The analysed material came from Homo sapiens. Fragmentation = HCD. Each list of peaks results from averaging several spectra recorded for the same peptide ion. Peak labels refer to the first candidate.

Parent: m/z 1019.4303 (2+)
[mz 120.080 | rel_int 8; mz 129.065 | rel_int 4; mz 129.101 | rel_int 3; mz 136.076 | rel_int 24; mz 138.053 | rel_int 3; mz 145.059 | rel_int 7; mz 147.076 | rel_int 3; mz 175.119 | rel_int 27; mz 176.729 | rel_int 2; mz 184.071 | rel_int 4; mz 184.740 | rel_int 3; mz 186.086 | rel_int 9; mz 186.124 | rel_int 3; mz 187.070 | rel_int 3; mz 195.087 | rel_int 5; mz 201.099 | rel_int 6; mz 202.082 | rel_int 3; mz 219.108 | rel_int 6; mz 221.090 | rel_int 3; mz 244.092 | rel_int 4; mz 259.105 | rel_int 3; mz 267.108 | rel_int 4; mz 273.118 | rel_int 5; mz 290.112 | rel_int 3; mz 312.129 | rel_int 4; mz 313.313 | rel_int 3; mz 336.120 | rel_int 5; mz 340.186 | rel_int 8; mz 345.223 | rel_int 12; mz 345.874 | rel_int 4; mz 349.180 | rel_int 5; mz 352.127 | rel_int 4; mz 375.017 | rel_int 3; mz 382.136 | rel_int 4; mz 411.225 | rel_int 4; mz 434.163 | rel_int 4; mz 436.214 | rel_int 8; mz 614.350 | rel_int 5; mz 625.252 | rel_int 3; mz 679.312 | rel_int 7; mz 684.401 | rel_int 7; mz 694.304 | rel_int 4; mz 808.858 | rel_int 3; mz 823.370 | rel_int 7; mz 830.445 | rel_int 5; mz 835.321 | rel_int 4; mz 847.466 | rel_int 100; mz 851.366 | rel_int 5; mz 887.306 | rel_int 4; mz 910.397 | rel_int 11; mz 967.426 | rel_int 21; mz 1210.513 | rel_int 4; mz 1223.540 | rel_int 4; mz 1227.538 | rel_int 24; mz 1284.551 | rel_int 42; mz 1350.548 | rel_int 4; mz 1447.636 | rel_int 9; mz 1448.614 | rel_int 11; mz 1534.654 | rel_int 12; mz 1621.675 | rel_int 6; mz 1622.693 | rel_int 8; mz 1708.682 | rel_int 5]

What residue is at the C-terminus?
R, arginine.

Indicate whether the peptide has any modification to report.
No, there is none to report.

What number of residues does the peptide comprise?
Peptide length = 21 residues.

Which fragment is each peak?
  175.119 y1 +R
  349.180 y3 +SS
  436.214 y4 +S
  679.312 y6 +GW
  823.370 y8 +GS
  910.397 y9 +S
  967.426 y10 +G
  1227.538 y12 +PY
  1284.551 y13 +G
  1447.636 y14 +Y
  1534.654 y15 +S
  1621.675 y16 +S
  145.059 b2 +GS
  202.082 b3 +G
  1210.513 y12-NH3
  184.071 b3-H2O
  312.129 b4-H2O
  186.086 internal GQ
  221.090 internal YG
  273.118 internal SGQ
  136.076 imm. Y
  1622.693 y16 isotope

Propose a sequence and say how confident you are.
GSGQSSSYGPYGSGSGWSSSR
Confidence: secure

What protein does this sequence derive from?
Hornerin (HRNR, Q86YZ3), residues 1957 to 1977.

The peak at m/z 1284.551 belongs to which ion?
What appears at m/z 1284.551 is y13, namely the last 13 residues (GPYGSGSGWSSSR), charge 1+.

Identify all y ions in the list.
y1, y3, y4, y6, y8, y9, y10, y12, y13, y14, y15 and y16.